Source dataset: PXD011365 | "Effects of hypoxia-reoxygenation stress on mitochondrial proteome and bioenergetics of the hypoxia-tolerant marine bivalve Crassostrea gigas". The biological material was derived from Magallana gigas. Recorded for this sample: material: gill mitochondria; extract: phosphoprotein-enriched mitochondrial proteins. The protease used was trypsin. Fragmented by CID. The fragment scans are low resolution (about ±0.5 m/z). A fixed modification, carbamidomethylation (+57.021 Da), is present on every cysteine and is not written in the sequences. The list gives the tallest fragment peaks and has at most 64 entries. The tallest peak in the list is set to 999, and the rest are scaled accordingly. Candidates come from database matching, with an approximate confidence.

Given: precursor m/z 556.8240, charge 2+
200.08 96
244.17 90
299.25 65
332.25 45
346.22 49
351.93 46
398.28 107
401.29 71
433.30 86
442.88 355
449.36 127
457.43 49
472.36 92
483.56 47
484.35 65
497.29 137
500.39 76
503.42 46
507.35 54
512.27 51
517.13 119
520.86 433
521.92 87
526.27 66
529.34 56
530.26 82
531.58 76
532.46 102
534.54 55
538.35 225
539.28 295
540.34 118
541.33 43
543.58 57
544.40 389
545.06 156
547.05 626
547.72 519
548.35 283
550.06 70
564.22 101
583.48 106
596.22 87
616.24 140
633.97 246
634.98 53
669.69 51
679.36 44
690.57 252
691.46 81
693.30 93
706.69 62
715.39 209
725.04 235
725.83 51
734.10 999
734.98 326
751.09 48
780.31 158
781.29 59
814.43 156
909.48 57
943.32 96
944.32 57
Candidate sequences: {"AGAVVVVNQAGK": "99%"}
Calculated monoisotopic mass: 1111.6350 Da | Mass error: -1.4 ppm | Matched intensity: 20% | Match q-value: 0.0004 | Residues whose order the peaks leave open: A1-A3, N8-A10, G11-K12
Peak identities: 517.13 y5 | 616.24 y6 | 715.39 y7 | 814.43 y8 | 457.43 y9^2+ | 200.08 b3 | 299.25 b4 | 398.28 b5 | 497.29 b6 | 596.22 b7 | 909.48 b10 | 693.30 b8-NH3 | 547.72 parent-H2O^2+